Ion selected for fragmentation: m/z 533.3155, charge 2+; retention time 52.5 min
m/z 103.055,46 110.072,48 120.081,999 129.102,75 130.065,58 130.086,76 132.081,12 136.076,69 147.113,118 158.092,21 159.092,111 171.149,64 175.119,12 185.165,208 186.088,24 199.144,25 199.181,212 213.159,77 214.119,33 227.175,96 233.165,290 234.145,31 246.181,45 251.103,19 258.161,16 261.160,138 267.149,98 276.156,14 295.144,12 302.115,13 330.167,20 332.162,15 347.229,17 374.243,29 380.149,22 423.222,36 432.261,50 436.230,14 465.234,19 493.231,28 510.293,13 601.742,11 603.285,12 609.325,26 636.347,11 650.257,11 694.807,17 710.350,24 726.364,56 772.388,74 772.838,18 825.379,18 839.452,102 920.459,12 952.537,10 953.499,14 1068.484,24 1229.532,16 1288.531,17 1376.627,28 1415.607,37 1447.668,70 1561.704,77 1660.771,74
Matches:
  LLLTDYISK 99%
Formula: C50H84N10O15; Calculated mass: 1064.6118 Da; Explained intensity: 21%; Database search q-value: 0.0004; Neutral mass: 1064.616 Da; Order not fixed by the main ion series: T4-D5
Identified fragments: y1 at 147.113, y2 at 234.145, y3 at 347.229, y4 at 510.293, y6 at 726.364, y7 at 839.452, y8 at 952.537, b2 at 227.175, y1-H2O at 129.102, y1-NH3 at 130.086, a2 at 199.181, immonium Y at 136.076
Looks chimeric with: FLLVVNAGNHDKDYDWVK/4 at m/z 534.03, with y2 at 246.181, b2 at 261.160, b3 at 374.243, y3 at 432.261, y5 at 710.350, y6 at 825.379, y11 at 1376.627, y12 at 1447.668, y13 at 1561.704, y14 at 1660.771

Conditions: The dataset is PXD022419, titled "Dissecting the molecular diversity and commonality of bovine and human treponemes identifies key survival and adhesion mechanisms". Sample details: organism: Treponema pedis; material: cell pellet. Proteins were cut into peptides with trypsin. MS/MS acquired on Q Exactive.